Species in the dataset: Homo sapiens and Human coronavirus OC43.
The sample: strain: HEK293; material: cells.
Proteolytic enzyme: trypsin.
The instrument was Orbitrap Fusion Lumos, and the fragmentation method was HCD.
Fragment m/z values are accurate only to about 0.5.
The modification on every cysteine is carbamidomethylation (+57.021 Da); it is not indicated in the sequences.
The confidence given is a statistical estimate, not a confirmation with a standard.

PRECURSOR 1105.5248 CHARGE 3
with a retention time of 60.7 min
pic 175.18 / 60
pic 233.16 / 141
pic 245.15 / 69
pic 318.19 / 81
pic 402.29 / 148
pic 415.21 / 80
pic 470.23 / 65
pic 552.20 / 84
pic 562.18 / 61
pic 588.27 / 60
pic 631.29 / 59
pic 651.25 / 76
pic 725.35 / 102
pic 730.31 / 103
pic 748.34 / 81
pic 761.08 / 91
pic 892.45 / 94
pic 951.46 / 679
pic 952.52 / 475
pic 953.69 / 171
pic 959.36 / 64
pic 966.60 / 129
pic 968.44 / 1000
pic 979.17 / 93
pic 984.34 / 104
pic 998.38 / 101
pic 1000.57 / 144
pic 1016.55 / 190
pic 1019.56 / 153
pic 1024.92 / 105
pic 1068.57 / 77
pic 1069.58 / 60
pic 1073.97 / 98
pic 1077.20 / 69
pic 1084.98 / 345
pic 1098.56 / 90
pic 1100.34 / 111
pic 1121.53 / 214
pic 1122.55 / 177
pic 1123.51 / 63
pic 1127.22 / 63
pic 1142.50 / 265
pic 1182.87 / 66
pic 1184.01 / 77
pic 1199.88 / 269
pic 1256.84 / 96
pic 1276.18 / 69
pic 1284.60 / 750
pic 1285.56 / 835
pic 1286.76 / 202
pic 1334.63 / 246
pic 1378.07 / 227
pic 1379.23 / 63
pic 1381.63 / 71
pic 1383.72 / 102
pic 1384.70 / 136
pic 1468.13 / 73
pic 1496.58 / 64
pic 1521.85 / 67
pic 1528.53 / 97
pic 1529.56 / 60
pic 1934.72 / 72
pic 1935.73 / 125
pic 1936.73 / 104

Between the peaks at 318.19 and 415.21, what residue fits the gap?
The step is 97.02; proline (P) has residue mass 97.05 and matches it.

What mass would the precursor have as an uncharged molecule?
Neutral mass: 3313.553 Da; formula: (m/z − 1.00728) × 3.

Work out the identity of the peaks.
| m/z | ion |
|---|---|
| 175.18 | y1 |
| 233.16 | a2 |
| 318.19 | b3 |
| 402.29 | y3 |
| 415.21 | b4 |
| 562.18 | b5 |
| 588.27 | y5 |
| 631.29 | b6-H2O |
| 725.35 | y6 |
| 730.31 | b7-H2O |
| 748.34 | b7 |
| 761.08 | y13++ |
| 951.46 | y8 |
| 952.52 | y8 iso1 |
| 966.60 | b18++ |
| 968.44 | y17++ |
| 1024.92 | y18++ |
| 1121.53 | y10 |
| 1122.55 | y10 iso1 |
| 1182.87 | b22++ |
| 1284.60 | y11 |
| 1383.72 | y12 |
| 1934.72 | y17 |

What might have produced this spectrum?
PYGPM[Oxidation]SVGLDFSLPGMEHVYGIPEHADNLR - near certain